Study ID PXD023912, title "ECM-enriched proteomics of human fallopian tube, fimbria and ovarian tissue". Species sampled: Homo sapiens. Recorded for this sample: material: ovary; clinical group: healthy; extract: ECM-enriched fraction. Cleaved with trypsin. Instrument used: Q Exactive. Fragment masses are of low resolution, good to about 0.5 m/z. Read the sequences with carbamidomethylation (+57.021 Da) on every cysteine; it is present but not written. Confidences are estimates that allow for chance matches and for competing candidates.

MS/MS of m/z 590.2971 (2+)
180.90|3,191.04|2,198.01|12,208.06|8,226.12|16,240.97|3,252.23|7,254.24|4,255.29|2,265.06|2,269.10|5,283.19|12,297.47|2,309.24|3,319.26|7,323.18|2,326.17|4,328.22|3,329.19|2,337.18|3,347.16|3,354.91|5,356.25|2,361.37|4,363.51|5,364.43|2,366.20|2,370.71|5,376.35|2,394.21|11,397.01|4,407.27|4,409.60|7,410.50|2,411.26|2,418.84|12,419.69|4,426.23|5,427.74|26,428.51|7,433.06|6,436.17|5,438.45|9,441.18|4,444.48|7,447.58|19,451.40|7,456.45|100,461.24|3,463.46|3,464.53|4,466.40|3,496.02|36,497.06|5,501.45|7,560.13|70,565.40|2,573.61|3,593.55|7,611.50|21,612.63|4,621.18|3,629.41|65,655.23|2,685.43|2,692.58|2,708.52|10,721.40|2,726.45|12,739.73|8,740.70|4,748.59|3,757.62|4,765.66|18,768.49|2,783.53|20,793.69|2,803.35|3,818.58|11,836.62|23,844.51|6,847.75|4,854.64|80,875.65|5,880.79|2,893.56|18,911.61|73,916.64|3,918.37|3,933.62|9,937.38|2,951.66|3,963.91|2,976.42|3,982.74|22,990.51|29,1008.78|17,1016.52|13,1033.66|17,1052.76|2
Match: (+43.01)-GPAGPQGPRGDK
Conf.: moderate
Identified fragments: 319.26 = y3; 629.41 = y6; 757.62 = y7; 854.64 = y8; 427.74 = y8++; 911.61 = y9; 456.45 = y9++; 982.74 = y10; 198.01 = b2; 326.17 = b4; 1033.66 = b11; 611.50 = y6-H2O; 836.62 = y8-H2O; 418.84 = y8-H2O++; 893.56 = y9-H2O; 447.58 = y9-H2O++; 844.51 = b9-NH3; 1016.52 = b11-NH3; 612.63 = y6-H2O 13C